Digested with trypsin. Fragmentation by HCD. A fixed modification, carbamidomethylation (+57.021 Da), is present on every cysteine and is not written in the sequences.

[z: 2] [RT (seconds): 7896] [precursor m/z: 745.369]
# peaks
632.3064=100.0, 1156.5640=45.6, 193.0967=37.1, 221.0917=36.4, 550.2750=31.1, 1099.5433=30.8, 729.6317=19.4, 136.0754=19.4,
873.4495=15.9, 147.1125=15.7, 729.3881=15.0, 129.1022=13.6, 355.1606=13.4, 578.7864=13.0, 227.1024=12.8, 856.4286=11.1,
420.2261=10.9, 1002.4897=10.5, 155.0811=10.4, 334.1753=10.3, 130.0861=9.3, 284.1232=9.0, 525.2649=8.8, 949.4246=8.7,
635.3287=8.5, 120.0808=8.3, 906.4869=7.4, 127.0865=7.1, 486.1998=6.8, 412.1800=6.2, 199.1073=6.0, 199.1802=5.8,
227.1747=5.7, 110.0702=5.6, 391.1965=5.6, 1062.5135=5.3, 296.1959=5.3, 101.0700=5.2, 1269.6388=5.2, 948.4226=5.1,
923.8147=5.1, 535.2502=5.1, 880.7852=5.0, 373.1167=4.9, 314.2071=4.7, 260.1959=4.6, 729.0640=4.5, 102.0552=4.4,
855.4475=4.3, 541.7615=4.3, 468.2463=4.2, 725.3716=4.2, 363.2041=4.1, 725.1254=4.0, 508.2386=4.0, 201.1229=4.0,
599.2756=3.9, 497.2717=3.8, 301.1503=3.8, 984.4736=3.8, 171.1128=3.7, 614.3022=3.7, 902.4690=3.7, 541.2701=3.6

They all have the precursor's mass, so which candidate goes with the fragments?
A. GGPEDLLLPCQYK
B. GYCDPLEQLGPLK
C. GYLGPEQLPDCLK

C fits best. For the b and y ions, the match counts are 1 for A, 5 for B and 16 for C.

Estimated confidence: firm, 99%
Fragment assignments:
ion	m/z
Q immonium	101.0700
E immonium	102.0552
internal GP-CO	127.0865
y1-H2O+	129.1022
y1-NH3+	130.0861
Y immonium	136.0754
y1+	147.1125
internal GP	155.0811
internal LG	171.1128
a2+	193.0967
internal PE-CO	199.1073
b2+	221.0917
internal PE	227.1024
y2+	260.1959
internal GPE	284.1232
b3+	334.1753
internal PEQ	355.1606
a4+	363.2041
internal PDC	373.1167
b4+	391.1965
internal GPEQ	412.1800
y3+	420.2261
internal PEQL	468.2463
internal LPDC	486.1998
y4+	535.2502
y9-H2O++	541.2701
y9-NH3++	541.7615
y9++	550.2750
y10++	578.7864
b6-H2O+	599.2756
y5+	632.3064
y11++	635.3287
y7-NH3+	856.4286
y7+	873.4495
y8-H2O+	984.4736
y8+	1002.4897
y9+	1099.5433
y10+	1156.5640
y11+	1269.6388